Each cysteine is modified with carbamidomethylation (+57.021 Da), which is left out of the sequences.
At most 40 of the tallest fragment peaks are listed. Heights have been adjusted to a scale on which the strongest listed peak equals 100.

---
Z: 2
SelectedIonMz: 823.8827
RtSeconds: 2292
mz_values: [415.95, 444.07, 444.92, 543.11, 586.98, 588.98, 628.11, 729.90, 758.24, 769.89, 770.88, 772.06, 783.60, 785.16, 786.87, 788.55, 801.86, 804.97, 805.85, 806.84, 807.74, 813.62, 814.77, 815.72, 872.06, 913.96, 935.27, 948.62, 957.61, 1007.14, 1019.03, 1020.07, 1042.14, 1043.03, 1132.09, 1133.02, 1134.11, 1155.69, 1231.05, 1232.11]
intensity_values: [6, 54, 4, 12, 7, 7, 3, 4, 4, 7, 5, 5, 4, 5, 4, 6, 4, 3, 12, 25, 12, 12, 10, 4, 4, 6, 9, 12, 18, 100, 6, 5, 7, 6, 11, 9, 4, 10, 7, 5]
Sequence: STNIVIM[Oxidation]DSYSDSAK
How sure: 0.90
Modifications: oxidation on M7
Chemical formula: C68H111N17O28S
Matched intensity: 10%
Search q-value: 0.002
Observed mass: 1645.751 Da
Stretches of unproven order: S1-I4, M7-K15
Assigned peaks: 415.95 = b_4; 628.11 = b_6; 758.24 = b_7-NH3; 1019.03 = y_9; 1020.07 = y_9 13C; 1132.09 = y_10; 1133.02 = y_10 13C

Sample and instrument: The sample was digested using trypsin. These are CID spectra. Low-resolution MS/MS; allow 0.5 m/z on fragment masses.